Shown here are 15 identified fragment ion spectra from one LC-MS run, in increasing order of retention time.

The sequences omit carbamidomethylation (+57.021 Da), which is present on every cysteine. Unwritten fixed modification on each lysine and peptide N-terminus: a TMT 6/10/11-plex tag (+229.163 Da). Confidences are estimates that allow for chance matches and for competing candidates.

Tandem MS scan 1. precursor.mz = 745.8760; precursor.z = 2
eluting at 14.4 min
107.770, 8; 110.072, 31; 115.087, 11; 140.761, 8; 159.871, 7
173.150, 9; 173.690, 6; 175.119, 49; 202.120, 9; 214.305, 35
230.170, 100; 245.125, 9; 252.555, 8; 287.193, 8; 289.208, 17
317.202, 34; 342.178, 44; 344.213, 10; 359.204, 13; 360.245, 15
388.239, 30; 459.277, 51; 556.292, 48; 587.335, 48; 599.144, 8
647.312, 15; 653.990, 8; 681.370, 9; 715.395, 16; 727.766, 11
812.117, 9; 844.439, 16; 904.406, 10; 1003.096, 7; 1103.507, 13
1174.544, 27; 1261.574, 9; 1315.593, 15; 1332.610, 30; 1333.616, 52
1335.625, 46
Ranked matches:
#1 SAAQQENSSPSR	0.99
Chemical formula: C56[13C]4H100N19[15N]O24; Matched intensity: 56%; Observed mass: 1489.737 Da; Order not fixed by the main ion series: N7-S9, P10-S11
Fragment ions: 230.170 tag ion, 459.277 b3, 175.119 y1, 587.335 b4, 342.178 y3-NH3, 317.202 b1, 388.239 b2, 1174.544 y11, 289.208 a1, 715.395 b5, 844.439 b6, 647.312 y6, 360.245 a2, 359.204 y3, 1103.507 y10, 904.406 y8, 245.125 y2-NH3

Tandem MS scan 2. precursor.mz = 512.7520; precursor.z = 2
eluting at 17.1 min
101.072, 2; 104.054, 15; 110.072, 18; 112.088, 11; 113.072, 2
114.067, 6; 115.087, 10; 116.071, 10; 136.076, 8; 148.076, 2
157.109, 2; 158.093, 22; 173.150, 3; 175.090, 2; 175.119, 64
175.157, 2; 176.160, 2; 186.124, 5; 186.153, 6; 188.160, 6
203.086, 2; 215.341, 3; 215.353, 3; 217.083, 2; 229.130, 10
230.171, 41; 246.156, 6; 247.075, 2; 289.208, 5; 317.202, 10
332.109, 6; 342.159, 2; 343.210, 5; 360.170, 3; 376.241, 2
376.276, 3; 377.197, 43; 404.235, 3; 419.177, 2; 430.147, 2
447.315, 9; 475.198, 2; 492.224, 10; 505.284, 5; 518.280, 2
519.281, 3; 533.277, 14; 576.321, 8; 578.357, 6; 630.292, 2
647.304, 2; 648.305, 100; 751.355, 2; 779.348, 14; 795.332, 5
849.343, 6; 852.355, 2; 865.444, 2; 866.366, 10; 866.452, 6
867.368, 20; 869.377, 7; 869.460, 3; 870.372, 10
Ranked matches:
#1 SSEDMAR	0.99
Chemical formula: C37[13C]4H70N11[15N]O16S; Matched intensity: 67%; Observed mass: 1023.489 Da; Order not fixed by the main ion series: none
Fragment ions: 648.305 b4, 175.119 y1, 377.197 y3, 230.171 tag ion, 158.093 y1-NH3, 104.054 imm. M, 533.277 b3, 779.348 b5, 112.088 imm. R-NH3, 317.202 b1, 229.130 y2-NH3, 492.224 y4, 246.156 y2, 332.109 int. SED, 289.208 a1, 505.284 a3, 404.235 b2, 360.170 y3-NH3, 247.075 int. DM, 217.083 int. SE, 203.086 int. MA, 175.090 int. MA-CO, 376.241 a2, 157.109 y1-H2O, 475.198 y4-NH3, 630.292 b4-H2O, 751.355 a5

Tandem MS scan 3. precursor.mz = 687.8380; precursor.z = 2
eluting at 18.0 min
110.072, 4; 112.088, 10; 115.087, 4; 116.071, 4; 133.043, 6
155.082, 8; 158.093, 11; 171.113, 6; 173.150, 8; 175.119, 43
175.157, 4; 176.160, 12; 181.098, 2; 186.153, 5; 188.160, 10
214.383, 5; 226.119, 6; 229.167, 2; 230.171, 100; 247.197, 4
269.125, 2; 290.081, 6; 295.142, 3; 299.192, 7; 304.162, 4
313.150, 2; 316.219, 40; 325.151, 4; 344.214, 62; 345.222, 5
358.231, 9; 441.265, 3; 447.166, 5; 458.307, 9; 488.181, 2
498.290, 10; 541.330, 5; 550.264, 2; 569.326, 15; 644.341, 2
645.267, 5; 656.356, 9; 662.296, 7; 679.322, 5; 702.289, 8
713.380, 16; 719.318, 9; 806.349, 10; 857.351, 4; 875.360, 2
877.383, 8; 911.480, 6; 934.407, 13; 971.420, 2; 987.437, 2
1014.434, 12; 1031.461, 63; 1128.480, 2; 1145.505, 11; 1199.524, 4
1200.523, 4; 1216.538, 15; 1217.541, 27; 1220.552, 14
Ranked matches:
#1 NPGASGPTCER	0.99
Chemical formula: C52[13C]4H92N17[15N]O20S; Matched intensity: 72%; Observed mass: 1373.661 Da; Order not fixed by the main ion series: P7-T8
Fragment ions: 230.171 tag ion, 1031.461 y10, 344.214 b1, 175.119 y1, 316.219 a1, 713.380 b6, 569.326 b4, 934.407 y9, 1014.434 y10-NH3, 158.093 y1-NH3, 112.088 imm. R-NH3, 806.349 y7, 498.290 b3, 656.356 b5, 719.318 y6, 877.383 y8, 155.082 int. PG, 702.289 y6-NH3, 662.296 y5, 133.043 imm. C(cam), 226.119 int. PGA, 290.081 int. CE, 911.480 b8, 541.330 a4, 679.322 prec-NH3^2+, 645.267 y5-NH3, 447.166 y3-NH3, 304.162 y2, 441.265 b2, 488.181 int. PTCE, 313.150 int. PGAS

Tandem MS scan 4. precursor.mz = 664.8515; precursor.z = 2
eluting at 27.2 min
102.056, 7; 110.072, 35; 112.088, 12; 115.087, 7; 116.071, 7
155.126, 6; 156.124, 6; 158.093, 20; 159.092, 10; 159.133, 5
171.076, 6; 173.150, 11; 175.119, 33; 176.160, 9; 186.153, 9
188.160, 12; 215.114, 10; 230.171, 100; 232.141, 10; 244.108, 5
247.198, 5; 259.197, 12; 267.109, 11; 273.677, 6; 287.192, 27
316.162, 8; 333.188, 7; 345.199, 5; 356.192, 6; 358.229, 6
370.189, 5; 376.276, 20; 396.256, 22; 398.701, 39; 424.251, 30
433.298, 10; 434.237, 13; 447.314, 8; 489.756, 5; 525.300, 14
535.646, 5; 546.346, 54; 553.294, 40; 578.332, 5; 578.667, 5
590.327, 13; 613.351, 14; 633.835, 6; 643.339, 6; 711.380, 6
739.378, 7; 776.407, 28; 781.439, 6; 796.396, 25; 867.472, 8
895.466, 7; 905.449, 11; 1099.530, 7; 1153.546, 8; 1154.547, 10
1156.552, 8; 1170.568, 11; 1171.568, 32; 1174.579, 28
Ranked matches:
#1 GHEWGVTTGR	0.99
Chemical formula: C55[13C]4H90N17[15N]O17; Matched intensity: 62%; Observed mass: 1327.688 Da; Order not fixed by the main ion series: none
Fragment ions: 230.171 tag ion, 553.294 b3, 398.701 b5^2+, 110.072 imm. H, 175.119 y1, 424.251 b2, 776.407 y7, 287.192 b1, 796.396 b5, 396.256 a2, 158.093 y1-NH3, 525.300 a3, 590.327 y6, 434.237 y4, 112.088 imm. R-NH3, 259.197 a1, 905.449 y8, 267.109 int. HE, 215.114 y2-NH3, 232.141 y2, 159.092 imm. W, 316.162 y3-NH3, 867.472 a6, 102.056 imm. E, 739.378 b4, 895.466 b6, 333.188 y3, 711.380 a4, 489.756 b7-H2O^2+, 244.108 int. WG

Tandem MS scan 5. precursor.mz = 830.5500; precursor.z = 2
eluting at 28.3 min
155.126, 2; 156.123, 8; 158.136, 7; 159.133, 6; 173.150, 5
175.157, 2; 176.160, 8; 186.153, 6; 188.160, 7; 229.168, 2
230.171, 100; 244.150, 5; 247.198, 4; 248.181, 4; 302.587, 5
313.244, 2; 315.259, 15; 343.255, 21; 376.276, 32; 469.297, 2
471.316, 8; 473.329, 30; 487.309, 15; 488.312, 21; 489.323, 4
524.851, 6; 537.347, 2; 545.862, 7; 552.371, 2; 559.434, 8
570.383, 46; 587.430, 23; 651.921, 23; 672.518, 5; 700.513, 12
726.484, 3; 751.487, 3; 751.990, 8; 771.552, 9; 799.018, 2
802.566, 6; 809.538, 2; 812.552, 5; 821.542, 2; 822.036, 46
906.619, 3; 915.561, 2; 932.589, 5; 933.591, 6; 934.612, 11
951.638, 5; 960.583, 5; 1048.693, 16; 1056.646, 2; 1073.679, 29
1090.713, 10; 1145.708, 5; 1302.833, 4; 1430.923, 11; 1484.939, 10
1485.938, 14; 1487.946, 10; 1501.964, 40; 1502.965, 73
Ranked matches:
#1 KLAYRPPK	0.99
Chemical formula: C70[13C]12H137N16[15N]3O16; Matched intensity: 48%; Observed mass: 1659.085 Da; Order not fixed by the main ion series: none
Fragment ions: 230.171 tag ion, 570.383 y3, 822.036 prec-NH3^2+, 376.276 y1, 473.329 y2, 1073.679 y7, 587.430 b1, 700.513 b2, 934.612 b4, 1090.713 b5, 771.552 b3, 559.434 a1, 545.862 b5^2+, 960.583 y6, 672.518 a2, 726.484 y4, 906.619 a4, 1056.646 y7-NH3, 552.371 y3-H2O, 821.542 prec-H2O^2+

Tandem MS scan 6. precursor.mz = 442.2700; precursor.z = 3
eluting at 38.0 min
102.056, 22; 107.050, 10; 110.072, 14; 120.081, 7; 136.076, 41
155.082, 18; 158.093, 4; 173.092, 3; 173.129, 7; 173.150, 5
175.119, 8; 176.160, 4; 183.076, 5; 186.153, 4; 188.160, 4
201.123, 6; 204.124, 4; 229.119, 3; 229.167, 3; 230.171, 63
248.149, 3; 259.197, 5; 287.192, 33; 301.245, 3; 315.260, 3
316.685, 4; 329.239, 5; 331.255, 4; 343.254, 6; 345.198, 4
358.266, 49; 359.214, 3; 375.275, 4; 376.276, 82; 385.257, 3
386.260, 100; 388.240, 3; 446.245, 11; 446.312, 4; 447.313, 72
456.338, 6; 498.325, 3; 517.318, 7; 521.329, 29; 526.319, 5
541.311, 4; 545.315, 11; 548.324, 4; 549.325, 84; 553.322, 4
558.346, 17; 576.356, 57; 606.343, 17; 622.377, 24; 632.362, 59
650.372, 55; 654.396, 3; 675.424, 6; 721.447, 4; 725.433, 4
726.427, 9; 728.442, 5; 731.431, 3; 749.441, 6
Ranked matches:
#1 GVYTVEAK	0.99
Chemical formula: C55[13C]8H103N11[15N]2O17; Matched intensity: 78%; Observed mass: 1323.788 Da; Order not fixed by the main ion series: none
Fragment ions: 386.260 b2, 549.325 b3, 376.276 y1, 447.313 y2, 230.171 tag ion, 632.362 b4-H2O, 576.356 y3, 650.372 b4, 358.266 a2, 136.076 imm. Y, 287.192 b1, 521.329 a3, 622.377 a4, 102.056 imm. E, 558.346 y3-H2O, 173.129 int. TV-CO, 749.441 b5, 201.123 int. TV, 675.424 y4, 259.197 a1, 721.447 a5, 731.431 b5-H2O, 229.119 int. VE

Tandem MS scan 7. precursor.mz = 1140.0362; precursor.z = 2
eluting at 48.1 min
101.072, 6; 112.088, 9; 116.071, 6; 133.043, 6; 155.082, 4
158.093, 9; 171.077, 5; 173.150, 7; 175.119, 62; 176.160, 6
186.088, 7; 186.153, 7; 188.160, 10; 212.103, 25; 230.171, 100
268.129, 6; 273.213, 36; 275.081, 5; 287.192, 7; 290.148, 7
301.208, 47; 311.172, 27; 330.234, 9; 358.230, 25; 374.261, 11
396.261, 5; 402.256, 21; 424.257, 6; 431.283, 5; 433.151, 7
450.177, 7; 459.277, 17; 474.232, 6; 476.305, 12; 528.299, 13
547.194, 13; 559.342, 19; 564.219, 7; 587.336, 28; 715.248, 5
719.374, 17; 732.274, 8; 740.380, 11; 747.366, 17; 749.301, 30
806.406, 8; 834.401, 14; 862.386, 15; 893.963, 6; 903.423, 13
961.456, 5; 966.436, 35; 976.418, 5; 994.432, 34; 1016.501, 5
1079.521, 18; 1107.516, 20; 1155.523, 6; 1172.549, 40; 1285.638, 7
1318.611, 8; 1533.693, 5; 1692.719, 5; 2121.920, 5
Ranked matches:
#1 ATGQCSCLPNVIGQNCDR	0.99
Chemical formula: C87[13C]4H152N29[15N]O32S3; Matched intensity: 81%; Observed mass: 2278.058 Da; Order not fixed by the main ion series: P9-N10, G13-Q14
Fragment ions: 230.171 tag ion, 175.119 y1, 301.208 b1, 1172.549 y10, 273.213 a1, 966.436 a7, 994.432 b7, 749.301 y6, 587.336 b4, 311.172 int. PNV, 212.103 int. PN, 402.256 b2, 1107.516 b8, 559.342 a4, 1079.521 a8, 459.277 b3, 719.374 a5, 747.366 b5, 862.386 y7, 834.401 b6, 547.194 y4-NH3, 374.261 a2, 158.093 y1-NH3, 112.088 imm. R-NH3, 1318.611 b10, 806.406 a6, 732.274 y6-NH3, 290.148 y2, 450.177 y3, 1285.638 y11, 433.151 y3-NH3, 186.088 int. GQ, 564.219 y4, 133.043 imm. C(cam), 1155.523 y10-NH3, 424.257 int. LPNV, 101.072 imm. Q, 275.081 int. NC, 961.456 y8, 431.283 a3, 976.418 b7-H2O, 1692.719 y14

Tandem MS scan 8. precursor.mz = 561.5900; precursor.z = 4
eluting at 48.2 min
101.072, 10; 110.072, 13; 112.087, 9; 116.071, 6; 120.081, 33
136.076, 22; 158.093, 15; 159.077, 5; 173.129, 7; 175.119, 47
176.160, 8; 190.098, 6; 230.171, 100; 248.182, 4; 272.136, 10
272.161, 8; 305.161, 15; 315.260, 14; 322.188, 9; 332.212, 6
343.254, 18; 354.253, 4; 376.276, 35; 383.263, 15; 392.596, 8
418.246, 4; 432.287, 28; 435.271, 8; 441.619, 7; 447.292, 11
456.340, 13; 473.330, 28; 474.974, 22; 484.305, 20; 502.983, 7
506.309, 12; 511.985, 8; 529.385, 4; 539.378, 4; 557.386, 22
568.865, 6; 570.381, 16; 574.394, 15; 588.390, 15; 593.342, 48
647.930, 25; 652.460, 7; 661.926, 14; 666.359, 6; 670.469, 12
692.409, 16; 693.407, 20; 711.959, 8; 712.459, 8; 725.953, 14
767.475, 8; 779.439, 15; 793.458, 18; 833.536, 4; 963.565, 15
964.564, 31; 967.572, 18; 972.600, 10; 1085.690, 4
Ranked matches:
#1 KKGSSFQTVSALFR	0.90
Chemical formula: C94[13C]12H174N23[15N]3O26; Matched intensity: 45%; Observed mass: 2242.331 Da; Order not fixed by the main ion series: K1-S5
Fragment ions: 230.171 tag ion, 593.342 y5, 175.119 y1, 120.081 imm. F, 484.305 b7^3+, 793.458 y7, 692.409 y6, 305.161 y2-NH3, 588.390 b5^2+, 158.093 y1-NH3, 661.926 b6^2+, 725.953 b7^2+, 506.309 y4, 101.072 imm. Q, 112.087 imm. R-NH3, 322.188 y2, 435.271 y3, 392.596 b5^3+, 767.475 b8-H2O^2+, 272.161 int. SAL, 441.619 b6^3+, 418.246 y3-NH3

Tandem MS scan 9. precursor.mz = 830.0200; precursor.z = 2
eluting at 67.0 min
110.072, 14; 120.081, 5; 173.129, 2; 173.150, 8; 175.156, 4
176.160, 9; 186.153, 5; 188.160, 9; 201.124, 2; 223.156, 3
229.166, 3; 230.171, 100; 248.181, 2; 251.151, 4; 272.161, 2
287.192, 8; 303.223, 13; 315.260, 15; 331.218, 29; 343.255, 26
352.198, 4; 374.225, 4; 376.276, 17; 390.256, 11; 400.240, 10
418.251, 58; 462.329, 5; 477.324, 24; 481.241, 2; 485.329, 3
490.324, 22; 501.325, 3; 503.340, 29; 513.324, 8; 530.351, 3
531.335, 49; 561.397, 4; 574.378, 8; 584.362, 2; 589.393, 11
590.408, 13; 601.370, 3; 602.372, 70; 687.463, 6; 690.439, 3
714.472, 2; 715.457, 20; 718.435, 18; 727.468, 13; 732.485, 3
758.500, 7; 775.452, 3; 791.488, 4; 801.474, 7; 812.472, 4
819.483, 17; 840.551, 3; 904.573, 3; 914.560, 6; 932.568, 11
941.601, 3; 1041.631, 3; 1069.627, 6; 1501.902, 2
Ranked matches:
#1 LFVETLHITK	0.99
Chemical formula: C73[13C]8H133N15[15N]2O19; Matched intensity: 46%; Observed mass: 1658.025 Da; Order not fixed by the main ion series: none
Fragment ions: 230.171 tag ion, 343.255 b1, 477.324 y2, 490.324 b2, 718.435 b4, 819.483 b5, 376.276 y1, 315.260 a1, 110.072 imm. H, 590.408 y3, 727.468 y4, 932.568 b6, 589.393 b3, 801.474 b5-H2O, 914.560 b6-H2O, 1069.627 b7, 120.081 imm. F, 462.329 a2, 791.488 a5, 561.397 a3, 352.198 int. TLH, 1041.631 a7, 840.551 y5, 904.573 a6, 690.439 a4, 941.601 y6, 481.241 int. ETLH

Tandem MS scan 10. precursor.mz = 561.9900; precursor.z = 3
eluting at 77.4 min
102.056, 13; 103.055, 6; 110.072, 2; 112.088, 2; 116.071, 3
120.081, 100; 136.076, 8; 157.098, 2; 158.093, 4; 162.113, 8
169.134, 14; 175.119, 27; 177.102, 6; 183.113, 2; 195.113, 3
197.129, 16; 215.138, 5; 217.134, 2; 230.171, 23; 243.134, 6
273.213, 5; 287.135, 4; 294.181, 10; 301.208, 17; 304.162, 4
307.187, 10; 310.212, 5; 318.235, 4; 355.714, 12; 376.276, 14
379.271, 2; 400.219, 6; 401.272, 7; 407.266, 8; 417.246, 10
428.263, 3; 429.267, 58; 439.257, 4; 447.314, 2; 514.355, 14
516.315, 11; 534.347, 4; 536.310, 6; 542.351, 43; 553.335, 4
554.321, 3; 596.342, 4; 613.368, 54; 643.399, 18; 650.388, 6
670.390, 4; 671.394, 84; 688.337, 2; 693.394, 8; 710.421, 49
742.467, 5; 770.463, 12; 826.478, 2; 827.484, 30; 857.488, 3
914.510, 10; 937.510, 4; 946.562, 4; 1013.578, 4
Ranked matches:
#1 AQLEVGFPPVLER	0.90
Chemical formula: C75[13C]4H127N18[15N]O21; Matched intensity: 88%; Observed mass: 1682.948 Da; Order not fixed by the main ion series: none
Fragment ions: 120.081 imm. F, 671.394 b4, 429.267 b2, 613.368 y5, 710.421 y6, 542.351 b3, 827.484 b6, 175.119 y1, 230.171 tag ion, 643.399 a4, 301.208 b1, 197.129 int. PV, 514.355 a3, 169.134 int. PV-CO, 102.056 imm. E, 770.463 b5, 355.714 y6^2+, 516.315 y4, 417.246 y3, 914.510 y8, 294.181 int. PPV, 307.187 y5^2+, 693.394 y6-NH3, 407.266 int. PPVL, 401.272 a2, 400.219 y3-NH3, 243.134 int. LE, 536.310 int. PPVLE, 273.213 a1, 310.212 int. PVL, 215.138 int. LE-CO, 742.467 a5, 596.342 y5-NH3, 304.162 y2, 1013.578 y9, 287.135 y2-NH3, 439.257 int. PVLE, 158.093 y1-NH3, 857.488 y7, 195.113 int. PP, 112.088 imm. R-NH3, 157.098 int. VG

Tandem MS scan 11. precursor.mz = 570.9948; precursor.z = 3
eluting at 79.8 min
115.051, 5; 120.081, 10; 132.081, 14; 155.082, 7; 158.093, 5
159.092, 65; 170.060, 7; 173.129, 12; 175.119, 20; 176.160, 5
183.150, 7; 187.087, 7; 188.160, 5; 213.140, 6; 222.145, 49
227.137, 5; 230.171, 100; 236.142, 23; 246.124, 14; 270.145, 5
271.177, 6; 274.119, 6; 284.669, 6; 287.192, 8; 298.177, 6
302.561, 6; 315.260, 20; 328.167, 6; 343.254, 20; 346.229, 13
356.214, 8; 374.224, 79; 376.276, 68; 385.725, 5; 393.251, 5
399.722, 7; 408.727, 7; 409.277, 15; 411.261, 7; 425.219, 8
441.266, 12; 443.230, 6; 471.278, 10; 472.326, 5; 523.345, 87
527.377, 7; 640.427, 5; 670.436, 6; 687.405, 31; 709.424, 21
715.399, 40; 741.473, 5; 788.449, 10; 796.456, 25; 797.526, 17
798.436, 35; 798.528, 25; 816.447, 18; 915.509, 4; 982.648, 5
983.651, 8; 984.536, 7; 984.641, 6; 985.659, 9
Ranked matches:
#1 GSPPFTVSWFK	0.99
Chemical formula: C78[13C]8H125N15[15N]2O19; Matched intensity: 62%; Observed mass: 1709.963 Da; Order not fixed by the main ion series: P4-F5
Fragment ions: 230.171 tag ion, 523.345 y2, 374.224 b2, 376.276 y1, 159.092 imm. W, 715.399 b5, 798.436 b6-H2O, 687.405 a5, 796.456 y4, 709.424 y3, 816.447 b6, 246.124 int. SW-CO, 346.229 a2, 120.081 imm. F, 471.278 b3, 788.449 a6, 287.192 b1, 356.214 b2-H2O, 984.536 b8-H2O, 274.119 int. SW, 443.230 int. PPFT, 915.509 b7

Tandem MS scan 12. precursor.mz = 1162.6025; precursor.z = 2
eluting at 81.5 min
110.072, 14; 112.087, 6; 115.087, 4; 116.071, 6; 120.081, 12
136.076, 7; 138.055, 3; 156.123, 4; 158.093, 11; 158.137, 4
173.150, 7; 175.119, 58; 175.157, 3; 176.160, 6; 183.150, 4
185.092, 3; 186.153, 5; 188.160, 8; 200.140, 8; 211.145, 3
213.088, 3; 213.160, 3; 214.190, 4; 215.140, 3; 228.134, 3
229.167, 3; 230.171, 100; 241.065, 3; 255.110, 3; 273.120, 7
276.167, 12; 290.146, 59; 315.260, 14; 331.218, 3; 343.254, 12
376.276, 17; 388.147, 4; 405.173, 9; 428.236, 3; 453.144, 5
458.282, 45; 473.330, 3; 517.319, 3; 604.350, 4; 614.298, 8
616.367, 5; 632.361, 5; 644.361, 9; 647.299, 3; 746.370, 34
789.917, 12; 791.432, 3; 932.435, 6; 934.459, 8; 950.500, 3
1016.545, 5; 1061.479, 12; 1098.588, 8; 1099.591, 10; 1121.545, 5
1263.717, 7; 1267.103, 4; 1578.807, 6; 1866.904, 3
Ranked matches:
#1 IDWFKDEADVLEDDR	0.99
Chemical formula: C98[13C]8H160N22[15N]2O34; Matched intensity: 66%; Observed mass: 2323.190 Da; Order not fixed by the main ion series: K5-D6, A8-D9, L11-E12
Fragment ions: 230.171 tag ion, 290.146 y2, 175.119 y1, 458.282 b2, 746.370 y6, 315.260 a1, 120.081 imm. F, 1061.479 y9, 343.254 b1, 789.917 b9^2+, 158.093 y1-NH3, 405.173 y3, 644.361 b3, 1263.717 b6, 273.120 y2-NH3, 932.435 y8, 112.087 imm. R-NH3, 616.367 a3, 388.147 y3-NH3, 791.432 b4, 213.160 int. VL, 647.299 y5, 1866.904 y13

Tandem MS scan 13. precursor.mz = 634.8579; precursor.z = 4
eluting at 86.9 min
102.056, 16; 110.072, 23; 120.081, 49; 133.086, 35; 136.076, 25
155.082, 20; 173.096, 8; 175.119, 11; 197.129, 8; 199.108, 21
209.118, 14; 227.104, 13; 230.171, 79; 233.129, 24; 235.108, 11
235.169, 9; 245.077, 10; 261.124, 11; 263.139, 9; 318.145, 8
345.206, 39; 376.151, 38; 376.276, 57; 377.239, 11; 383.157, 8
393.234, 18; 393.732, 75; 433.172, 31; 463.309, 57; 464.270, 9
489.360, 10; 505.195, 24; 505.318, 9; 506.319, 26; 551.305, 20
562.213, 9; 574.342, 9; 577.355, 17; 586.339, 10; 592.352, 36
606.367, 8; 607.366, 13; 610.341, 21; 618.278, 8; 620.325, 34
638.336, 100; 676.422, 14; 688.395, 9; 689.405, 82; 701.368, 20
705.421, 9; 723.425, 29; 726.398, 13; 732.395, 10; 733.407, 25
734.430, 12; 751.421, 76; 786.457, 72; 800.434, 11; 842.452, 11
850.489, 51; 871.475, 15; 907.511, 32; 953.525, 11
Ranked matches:
#1 FSSSIVGPYDEIILPPESK	0.99
Chemical formula: C112[13C]8H188N22[15N]2O35; Matched intensity: 76%; Observed mass: 2535.402 Da; Order not fixed by the main ion series: P8-L14
Fragment ions: 638.336 b4, 689.405 y4, 230.171 tag ion, 751.421 b5, 393.732 y5^2+, 786.457 y5, 463.309 y2, 376.276 y1, 850.489 b6, 120.081 imm. F, 345.206 y4^2+, 376.151 int. PYD, 592.352 y3, 620.325 b4-H2O, 907.511 b7, 433.172 int. GPYD, 723.425 a5, 136.076 imm. Y, 733.407 b5-H2O, 233.129 int. PY-CO, 505.195 int. PYDE, 199.108 int. PE-CO, 610.341 a4, 551.305 b3, 155.082 int. GP, 102.056 imm. E, 227.104 int. PE, 377.239 b1, 261.124 int. PY, 245.077 int. DE, 574.342 y3-H2O, 464.270 b2, 318.145 int. GPY, 618.278 int. PYDEI

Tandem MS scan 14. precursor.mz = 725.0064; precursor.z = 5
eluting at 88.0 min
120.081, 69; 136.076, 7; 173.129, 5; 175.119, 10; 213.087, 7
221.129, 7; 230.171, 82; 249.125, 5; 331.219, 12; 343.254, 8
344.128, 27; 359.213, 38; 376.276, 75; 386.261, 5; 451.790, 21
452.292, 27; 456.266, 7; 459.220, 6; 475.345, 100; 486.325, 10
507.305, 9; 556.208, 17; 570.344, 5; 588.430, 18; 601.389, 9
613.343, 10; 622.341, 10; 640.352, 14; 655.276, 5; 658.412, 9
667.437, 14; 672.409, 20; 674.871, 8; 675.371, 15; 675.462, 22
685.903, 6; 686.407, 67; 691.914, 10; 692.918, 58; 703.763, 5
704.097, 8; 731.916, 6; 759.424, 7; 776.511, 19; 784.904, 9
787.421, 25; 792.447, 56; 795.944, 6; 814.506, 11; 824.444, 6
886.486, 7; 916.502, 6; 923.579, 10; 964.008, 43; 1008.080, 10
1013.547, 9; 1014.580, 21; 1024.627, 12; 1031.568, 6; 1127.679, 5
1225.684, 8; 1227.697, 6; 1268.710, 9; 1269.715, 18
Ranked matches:
#1 EPPSFVQKPDPMDVLTGSNVTFTSIVK	0.99
Chemical formula: C156[13C]12H269N34[15N]3O48S; Matched intensity: 66%; Observed mass: 3619.996 Da; Order not fixed by the main ion series: P3-S4, Q7-K8, P9-D10, P11-D13, L15-V20
Fragment ions: 475.345 y2, 230.171 tag ion, 376.276 y1, 120.081 imm. F, 686.407 b8^2+, 792.447 b10^2+, 964.008 b13^2+, 359.213 b1, 344.128 int. DPM, 787.421 b5, 675.462 y4, 776.511 y5, 588.430 y3, 556.208 int. PDPMD, 640.352 b4, 331.219 a1, 1024.627 y7, 622.341 b4-H2O, 923.579 y6, 486.325 int. QK, 1013.547 b14^2+, 759.424 a5, 456.266 b2, 213.087 int. PD, 886.486 b6, 221.129 int. TF-CO, 655.276 int. PDPMDV, 570.344 int. KPD, 249.125 int. TF

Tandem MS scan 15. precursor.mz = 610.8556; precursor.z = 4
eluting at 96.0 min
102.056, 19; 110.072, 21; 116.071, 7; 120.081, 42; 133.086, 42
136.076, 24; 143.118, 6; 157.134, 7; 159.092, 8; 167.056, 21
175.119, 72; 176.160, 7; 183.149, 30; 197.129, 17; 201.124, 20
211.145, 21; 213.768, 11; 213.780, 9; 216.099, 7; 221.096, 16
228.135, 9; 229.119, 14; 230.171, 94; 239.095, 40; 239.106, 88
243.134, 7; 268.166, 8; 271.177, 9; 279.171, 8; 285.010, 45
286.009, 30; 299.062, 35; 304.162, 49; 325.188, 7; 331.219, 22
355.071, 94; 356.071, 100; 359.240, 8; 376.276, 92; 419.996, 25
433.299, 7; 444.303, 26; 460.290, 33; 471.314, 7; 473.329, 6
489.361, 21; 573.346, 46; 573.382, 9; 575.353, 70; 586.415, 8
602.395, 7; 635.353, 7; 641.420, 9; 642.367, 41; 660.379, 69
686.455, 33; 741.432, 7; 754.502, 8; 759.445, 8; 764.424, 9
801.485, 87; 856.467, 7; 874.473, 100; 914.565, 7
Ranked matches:
#1 TLESVDPLGGLNTIDILTAIR	0.99
Chemical formula: C105[13C]4H187N26[15N]O35; Matched intensity: 39%; Observed mass: 2439.393 Da; Order not fixed by the main ion series: P7-T13, A19-I20
Fragment ions: 874.473 b6, 230.171 tag ion, 801.485 y7, 175.119 y1, 660.379 b4, 573.346 b3, 642.367 b4-H2O, 686.455 y6, 460.290 y4, 444.303 b2, 331.219 b1, 102.056 imm. E, 228.135 int. LGG, 271.177 y2-NH3, 268.166 int. PLG, 759.445 b5, 359.240 y3, 914.565 y8, 856.467 b6-H2O, 741.432 b5-H2O, 325.188 int. PLGG

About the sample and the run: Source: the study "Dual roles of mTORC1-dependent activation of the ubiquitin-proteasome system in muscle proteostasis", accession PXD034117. Taxon: Mus musculus. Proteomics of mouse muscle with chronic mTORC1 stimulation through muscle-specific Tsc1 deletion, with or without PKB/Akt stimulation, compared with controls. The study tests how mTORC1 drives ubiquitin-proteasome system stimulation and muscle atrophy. Conditions of this sample: material: skeletal muscle. Proteins were digested with trypsin. Recorded on Q Exactive HF.